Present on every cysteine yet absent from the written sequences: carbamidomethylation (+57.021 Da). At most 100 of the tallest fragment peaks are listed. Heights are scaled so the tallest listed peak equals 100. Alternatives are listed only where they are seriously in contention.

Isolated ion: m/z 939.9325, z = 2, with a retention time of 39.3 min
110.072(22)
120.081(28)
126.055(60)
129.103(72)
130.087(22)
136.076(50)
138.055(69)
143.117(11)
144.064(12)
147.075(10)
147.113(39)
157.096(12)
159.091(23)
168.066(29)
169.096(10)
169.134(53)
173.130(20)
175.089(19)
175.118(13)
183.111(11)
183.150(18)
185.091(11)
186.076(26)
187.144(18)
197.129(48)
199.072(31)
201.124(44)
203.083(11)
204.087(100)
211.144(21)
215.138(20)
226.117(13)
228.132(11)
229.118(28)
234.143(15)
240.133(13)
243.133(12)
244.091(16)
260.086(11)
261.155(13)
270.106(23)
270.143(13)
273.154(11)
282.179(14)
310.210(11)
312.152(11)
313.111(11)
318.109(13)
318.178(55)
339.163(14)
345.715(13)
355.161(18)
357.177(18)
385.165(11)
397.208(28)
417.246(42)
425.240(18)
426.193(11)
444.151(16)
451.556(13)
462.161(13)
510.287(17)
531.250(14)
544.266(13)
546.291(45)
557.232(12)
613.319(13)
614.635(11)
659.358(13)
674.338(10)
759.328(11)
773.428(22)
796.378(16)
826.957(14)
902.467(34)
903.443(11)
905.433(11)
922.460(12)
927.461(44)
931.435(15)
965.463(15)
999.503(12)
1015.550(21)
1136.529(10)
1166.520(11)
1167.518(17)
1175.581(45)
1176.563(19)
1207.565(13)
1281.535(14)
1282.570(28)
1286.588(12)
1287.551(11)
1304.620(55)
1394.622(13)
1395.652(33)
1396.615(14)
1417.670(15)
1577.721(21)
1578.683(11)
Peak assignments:
| m/z | ion |
|---|---|
| 129.103 | y1-H2O |
| 130.087 | y1-NH3 |
| 147.113 | y1 |
| 175.089 | a2 |
| 203.083 | b2 |
| 244.091 | internal ADG |
| 260.086 | internal DGS |
| 261.155 | y2 |
| 318.109 | b3 |
| 318.178 | y3 |
| 357.177 | internal IEN |
| 417.246 | y4 |
| 444.151 | b5-H2O |
| 462.161 | b5 |
| 546.291 | y5 |
| 557.232 | b6-H2O |
| 773.428 | y7 |
| 902.467 | y8 |
| 931.435 | p-NH3++ |
| 1015.550 | y9 |
| 1175.581 | y10 |
| 1286.588 | y11-H2O |
| 1304.620 | y11 |
Likeliest peptide: MADGSIECIENIEVGNK - near certain, 99%
PTMs: only the fixed ones
Formula: C76H127N21O30S2
Calculated mass: 1877.8499 Da
Error: +0.3 ppm
Cleavages seen: 13 of 16
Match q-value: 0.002
Protein: V-type proton ATPase catalytic subunit A (VMA1, P17255)
Residues: 293-309
Precursor neutral mass: 1877.850 Da
Cleavage: one end was not made by the enzyme
Residues whose order the peaks leave open: M1-A2, G4-S5, N11-I12

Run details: The sample was taken from Saccharomyces cerevisiae. The sample: material: affinity-purified protein complexes from cell lysate; medium: YPD rich medium; time: grown to OD600 1.0; extract: anti-FLAG or IgG bead affinity purification, on-bead trypsin digest. Proteolytic enzyme: trypsin. Acquisition details: instrument Q Exactive HF, fragmentation HCD.